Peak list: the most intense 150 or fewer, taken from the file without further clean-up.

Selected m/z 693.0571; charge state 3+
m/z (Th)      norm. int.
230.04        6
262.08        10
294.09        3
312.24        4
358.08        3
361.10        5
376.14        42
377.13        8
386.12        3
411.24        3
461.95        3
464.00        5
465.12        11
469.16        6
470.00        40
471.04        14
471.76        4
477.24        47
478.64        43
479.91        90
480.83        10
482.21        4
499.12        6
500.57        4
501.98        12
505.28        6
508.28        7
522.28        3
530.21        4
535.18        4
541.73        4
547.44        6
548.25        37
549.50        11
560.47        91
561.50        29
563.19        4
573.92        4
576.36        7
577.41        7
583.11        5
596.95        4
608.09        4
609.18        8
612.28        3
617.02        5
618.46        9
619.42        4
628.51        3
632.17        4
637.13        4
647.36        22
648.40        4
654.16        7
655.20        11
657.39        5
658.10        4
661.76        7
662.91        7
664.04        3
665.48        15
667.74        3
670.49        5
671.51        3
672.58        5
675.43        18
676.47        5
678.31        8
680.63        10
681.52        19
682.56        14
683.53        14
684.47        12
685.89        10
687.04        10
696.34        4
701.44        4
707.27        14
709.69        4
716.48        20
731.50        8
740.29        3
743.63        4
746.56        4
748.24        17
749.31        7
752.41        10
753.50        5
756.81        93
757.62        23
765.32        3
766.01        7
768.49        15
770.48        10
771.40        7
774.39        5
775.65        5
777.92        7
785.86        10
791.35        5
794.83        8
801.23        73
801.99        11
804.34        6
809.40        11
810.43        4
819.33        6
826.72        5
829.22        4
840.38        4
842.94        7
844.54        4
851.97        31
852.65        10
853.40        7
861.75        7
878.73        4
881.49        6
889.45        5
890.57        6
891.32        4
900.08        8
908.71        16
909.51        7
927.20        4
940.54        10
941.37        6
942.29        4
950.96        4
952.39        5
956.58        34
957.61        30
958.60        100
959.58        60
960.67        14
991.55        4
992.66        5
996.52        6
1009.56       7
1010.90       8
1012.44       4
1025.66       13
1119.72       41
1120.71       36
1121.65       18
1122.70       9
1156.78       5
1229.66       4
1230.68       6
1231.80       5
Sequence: (tmt)-ILVQSWYPITVATNSR, very strong, 99%
Chemical formula: C93[13C]4H154N23[15N]O26 | Calculated mass: 2076.1571 Da | Mass error: -3.7 ppm | Backbone bonds with an ion: 11 of 15 | Protein match: Nicotinamide phosphoribosyltransferase (NAMPT, P43490) | Organism: Homo sapiens | Precursor neutral mass: 2076.149 Da | Cleavage: one end was not made by the enzyme | Order not fixed by the main ion series: I1-Q4, S15-R16
Assignments:
262.08 → y2 +SR
376.14 → y3 +N
477.24 → y4 +T
548.25 → y5 +A
647.36 → y6 +V
748.24 → y7 +T
958.60 → y9 +PI
479.91 → y9(2+)
683.53 → b4
770.48 → b5 +S
956.58 → b6 +W
1119.72 → b7 +Y
560.47 → b7(2+)
609.18 → b8(2+) +P
801.23 → b12(2+)
851.97 → b13(2+) +T
908.71 → b14(2+) +N
752.41 → b5-18
665.48 → b9(2+) or b4-18
377.13 → y3 iso1
648.40 → y6 iso1
749.31 → y7 iso1
959.58 → y9 iso1
1120.71 → b7 iso1

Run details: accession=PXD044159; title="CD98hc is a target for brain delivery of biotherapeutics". Sampled organism(s): Homo sapiens. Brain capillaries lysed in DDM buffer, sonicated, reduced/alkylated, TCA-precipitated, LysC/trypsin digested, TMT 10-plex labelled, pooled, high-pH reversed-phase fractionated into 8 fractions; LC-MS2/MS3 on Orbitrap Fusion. The sample was digested using trypsin. Tandem mass spectra were obtained on Orbitrap Fusion by means of CID fragmentation. MS2 resolution: low (0.5 m/z tolerance).